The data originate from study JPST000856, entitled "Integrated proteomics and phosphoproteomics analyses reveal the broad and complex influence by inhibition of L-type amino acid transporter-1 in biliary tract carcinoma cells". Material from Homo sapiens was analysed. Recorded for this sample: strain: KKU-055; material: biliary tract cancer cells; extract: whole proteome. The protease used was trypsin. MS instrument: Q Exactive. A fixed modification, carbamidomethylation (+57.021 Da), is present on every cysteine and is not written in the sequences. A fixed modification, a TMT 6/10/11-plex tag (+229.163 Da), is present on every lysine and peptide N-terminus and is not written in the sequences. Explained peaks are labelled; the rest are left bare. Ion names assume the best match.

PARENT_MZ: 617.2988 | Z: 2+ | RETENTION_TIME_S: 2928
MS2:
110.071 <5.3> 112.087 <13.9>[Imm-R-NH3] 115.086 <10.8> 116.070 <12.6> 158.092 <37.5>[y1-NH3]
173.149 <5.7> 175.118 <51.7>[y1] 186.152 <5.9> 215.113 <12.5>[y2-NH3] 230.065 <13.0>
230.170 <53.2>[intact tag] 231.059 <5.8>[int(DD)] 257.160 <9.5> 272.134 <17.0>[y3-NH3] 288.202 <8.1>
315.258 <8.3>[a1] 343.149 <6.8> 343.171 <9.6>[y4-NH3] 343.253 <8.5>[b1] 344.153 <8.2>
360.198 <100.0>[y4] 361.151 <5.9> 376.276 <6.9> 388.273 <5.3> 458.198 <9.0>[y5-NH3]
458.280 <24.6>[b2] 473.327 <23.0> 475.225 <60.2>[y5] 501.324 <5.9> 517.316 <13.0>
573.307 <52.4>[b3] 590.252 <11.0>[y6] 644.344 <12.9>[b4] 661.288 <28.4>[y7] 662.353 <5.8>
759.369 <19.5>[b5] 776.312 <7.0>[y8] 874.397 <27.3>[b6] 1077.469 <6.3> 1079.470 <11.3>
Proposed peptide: LDDAN(deam)DAGGR (near certain, 99%)
Formula: C46[13C]4H81N14[15N]O21 | Theoretical neutral mass: 1232.5836 Da | Precursor error: -0.4 ppm | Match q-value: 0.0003 | Protein match: DNA topoisomerase 2-alpha (TOP2A, P11388) | Protein positions: 441-450